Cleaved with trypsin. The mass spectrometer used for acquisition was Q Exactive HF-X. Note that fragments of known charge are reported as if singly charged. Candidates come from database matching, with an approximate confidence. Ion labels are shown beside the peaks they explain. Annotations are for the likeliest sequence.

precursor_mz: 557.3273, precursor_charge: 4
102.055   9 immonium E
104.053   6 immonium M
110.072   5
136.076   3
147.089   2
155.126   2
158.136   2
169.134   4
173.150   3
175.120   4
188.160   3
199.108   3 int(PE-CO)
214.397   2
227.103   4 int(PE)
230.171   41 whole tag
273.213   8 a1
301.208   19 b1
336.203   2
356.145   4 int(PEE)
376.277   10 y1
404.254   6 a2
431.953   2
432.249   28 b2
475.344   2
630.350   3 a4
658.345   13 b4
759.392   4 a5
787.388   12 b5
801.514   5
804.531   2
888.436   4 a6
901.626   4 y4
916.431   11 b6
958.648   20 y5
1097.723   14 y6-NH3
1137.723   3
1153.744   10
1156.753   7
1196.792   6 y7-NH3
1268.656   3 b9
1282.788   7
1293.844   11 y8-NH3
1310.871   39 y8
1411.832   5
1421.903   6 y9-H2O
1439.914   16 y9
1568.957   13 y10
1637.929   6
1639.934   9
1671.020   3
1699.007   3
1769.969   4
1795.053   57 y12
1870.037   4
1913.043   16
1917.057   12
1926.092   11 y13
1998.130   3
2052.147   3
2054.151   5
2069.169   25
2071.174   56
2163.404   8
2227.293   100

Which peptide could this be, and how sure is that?
[TMT6plex]-AMPEEEPVRGPAK[TMT6plex]K[TMT6plex] (prob. 99%)